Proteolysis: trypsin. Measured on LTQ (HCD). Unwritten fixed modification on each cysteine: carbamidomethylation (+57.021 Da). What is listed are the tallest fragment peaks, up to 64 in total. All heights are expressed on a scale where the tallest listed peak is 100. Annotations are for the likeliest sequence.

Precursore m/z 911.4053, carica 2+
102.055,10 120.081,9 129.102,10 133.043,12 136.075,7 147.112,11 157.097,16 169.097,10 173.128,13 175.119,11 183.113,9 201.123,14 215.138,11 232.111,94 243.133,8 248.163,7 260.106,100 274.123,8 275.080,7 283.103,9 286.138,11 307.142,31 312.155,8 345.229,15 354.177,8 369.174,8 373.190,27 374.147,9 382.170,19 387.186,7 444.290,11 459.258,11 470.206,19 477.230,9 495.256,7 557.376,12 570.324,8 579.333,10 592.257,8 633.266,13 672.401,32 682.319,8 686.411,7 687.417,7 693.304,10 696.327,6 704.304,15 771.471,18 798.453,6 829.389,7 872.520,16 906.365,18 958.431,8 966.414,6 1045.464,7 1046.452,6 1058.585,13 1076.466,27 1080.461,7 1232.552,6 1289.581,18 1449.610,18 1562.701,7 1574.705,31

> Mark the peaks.
147.112 is y(1) +K, 307.142 is y(2) +C, 470.206 is y(3) +Y, 633.266 is y(4) +Y, 704.304 is y(5) +A, 906.365 is y(7) +SD, 1076.466 is y(9) +GI, 1232.552 is y(11) +GV, 1289.581 is y(12) +G, 1449.610 is y(13) +C, 1562.701 is y(14) +I, 260.106 is b(2) +CV, 373.190 is b(3) +I, 129.102 is y(1)-H2O, 133.043 is a(1), 232.111 is a(2), 157.097 is internal-GV, 173.128 is internal-IS-CO, 183.113 is internal-IS-H2O, 201.123 is internal-IS, 274.123 is internal-IC, 275.080 is internal-CGG, 374.147 is internal-CGGV, 387.186 is internal-ISDA, 136.075 is imm Y

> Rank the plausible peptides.
CVICGGVGISDAYYCK [99%]